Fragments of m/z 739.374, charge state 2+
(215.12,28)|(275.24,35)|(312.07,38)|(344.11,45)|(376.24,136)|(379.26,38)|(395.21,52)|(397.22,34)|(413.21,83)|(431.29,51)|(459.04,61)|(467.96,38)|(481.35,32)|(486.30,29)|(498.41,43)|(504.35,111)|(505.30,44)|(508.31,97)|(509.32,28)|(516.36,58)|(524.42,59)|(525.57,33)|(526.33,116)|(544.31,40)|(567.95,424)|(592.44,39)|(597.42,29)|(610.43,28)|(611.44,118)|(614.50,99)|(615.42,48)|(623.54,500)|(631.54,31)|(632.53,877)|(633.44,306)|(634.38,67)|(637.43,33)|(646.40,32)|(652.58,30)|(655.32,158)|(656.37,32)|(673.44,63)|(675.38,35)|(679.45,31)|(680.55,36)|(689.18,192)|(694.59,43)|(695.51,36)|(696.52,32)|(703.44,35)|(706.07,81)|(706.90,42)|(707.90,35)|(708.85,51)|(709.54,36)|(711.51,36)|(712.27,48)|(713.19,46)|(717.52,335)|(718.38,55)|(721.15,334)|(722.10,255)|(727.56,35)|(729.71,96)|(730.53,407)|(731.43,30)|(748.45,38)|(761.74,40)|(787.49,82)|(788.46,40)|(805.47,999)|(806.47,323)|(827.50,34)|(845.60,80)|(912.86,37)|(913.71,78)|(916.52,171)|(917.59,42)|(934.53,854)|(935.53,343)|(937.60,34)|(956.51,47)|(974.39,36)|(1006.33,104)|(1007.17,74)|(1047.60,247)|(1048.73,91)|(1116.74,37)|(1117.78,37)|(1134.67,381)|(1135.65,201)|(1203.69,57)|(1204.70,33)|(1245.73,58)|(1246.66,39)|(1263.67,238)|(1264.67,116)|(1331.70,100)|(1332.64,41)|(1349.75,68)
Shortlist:
- TLESLEGDEKTGAK 99%
Molecular formula: C61H104N16O26
Explained intensity: 70%
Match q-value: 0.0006
Stretches of unproven order: G12-A13
Identified fragments: b2 (215.12), y3 (275.24), y4 (376.24), b4-H2O (413.21), b4 (431.29), y5 (504.35), y5 iso1 (505.30), a5 (516.36), b5-H2O (526.33), b5 (544.31), y11²⁺ (567.95), y12-H2O²⁺ (623.54), y12²⁺ (632.53), y6 (633.44), y6 iso1 (634.38), b6-H2O (655.32), b6-H2O iso1 (656.37), b6 (673.44), y13²⁺ (689.18), precursor-H2O²⁺ (730.53), y7 (748.45), y8-H2O (787.49), y8 (805.47), y8 iso1 (806.47), b8-H2O (827.50), b8 (845.60), y9-H2O (916.52), y9-H2O iso1 (917.59), y9 (934.53), y9 iso1 (935.53), b9-H2O (956.51), y10 (1047.60), y10 iso1 (1048.73), y11 (1134.67), y11 iso1 (1135.65), b11 (1203.69), b11 iso1 (1204.70), y12-H2O (1245.73), y12 (1263.67), y12 iso1 (1264.67), b13 (1331.70), b13 iso1 (1332.64)

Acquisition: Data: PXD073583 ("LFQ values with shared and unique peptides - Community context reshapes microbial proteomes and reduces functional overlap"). Conditions of this sample: medium: YCFA medium. Peptides were produced with trypsin as the protease. Fragmentation was done with CID. Expect fragment mass errors of up to 0.5 m/z.